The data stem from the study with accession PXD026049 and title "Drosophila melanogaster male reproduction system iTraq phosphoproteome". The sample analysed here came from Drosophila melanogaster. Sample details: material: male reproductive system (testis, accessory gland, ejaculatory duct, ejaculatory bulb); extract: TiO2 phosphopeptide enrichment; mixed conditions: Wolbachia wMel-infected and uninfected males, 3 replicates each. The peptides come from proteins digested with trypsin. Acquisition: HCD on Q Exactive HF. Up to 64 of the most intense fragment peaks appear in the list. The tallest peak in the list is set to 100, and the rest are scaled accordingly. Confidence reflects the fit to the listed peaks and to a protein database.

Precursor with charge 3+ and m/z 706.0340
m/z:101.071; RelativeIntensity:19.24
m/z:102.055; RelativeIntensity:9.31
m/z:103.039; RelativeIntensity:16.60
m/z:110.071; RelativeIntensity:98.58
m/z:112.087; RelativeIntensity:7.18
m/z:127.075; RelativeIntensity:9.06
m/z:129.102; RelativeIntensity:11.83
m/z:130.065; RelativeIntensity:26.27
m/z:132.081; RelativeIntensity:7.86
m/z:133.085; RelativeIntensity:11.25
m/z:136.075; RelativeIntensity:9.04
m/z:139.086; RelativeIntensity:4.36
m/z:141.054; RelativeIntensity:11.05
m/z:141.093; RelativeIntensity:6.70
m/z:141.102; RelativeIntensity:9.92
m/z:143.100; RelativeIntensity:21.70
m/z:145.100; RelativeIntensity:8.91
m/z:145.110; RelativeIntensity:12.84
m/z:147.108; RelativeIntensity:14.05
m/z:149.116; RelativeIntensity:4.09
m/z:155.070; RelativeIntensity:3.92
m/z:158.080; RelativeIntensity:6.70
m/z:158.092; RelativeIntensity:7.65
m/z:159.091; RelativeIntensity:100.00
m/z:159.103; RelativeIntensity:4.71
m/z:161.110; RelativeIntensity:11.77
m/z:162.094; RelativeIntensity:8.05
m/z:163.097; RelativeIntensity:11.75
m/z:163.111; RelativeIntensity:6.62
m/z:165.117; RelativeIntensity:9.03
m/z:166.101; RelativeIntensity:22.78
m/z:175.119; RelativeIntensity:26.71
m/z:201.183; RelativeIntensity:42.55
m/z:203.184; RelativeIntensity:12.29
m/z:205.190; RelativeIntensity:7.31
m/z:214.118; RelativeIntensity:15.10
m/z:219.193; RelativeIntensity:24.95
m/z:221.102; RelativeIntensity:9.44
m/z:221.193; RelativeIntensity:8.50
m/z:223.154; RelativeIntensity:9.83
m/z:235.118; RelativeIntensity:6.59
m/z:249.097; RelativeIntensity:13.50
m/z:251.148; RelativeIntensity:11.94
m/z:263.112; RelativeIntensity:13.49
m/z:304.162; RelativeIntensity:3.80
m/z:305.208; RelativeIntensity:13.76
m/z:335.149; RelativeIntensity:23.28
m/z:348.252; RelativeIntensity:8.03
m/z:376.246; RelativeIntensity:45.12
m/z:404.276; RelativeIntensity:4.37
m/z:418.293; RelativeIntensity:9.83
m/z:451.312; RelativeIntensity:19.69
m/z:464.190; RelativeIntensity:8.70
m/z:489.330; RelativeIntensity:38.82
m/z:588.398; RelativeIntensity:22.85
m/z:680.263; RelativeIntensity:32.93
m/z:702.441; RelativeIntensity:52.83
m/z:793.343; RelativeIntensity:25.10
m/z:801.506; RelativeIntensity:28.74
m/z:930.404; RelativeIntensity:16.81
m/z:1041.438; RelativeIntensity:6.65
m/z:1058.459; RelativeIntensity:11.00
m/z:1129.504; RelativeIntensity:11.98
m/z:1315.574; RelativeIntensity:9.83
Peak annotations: y1+ (175.119), y2+ (335.149), y3+ (464.190), y5+ (680.263), y6+ (793.343), y7+ (930.404), y8+ (1058.459), y9+ (1129.504), y10+ (1315.574), b1+ (376.246), b2+ (489.330), b3+ (588.398), b4+ (702.441), b5+ (801.506), y1-NH3+ (158.092), y8-NH3+ (1041.438), a1+ (348.252), internal VN (214.118), internal HL-CO (223.154), internal HL (251.148), Q immonium (101.071), E immonium (102.055), H immonium (110.071), R-NH3 immonium (112.087), W immonium (159.091)
First choice: (itraq8)-ALVNVWAQHLSEEC(cam)R (secure)
Modifications: an iTRAQ 8-plex tag on the N-terminus and carbamidomethylation on C14; Formula: C85[13C]7H146N27[15N]O27S; Theoretical neutral mass: 2115.0838 Da; Precursor error: -1.7 ppm; Bonds covered: 13 of 14; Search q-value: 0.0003; Neutral mass: 2115.080 Da; Order taken from the database: S11-E12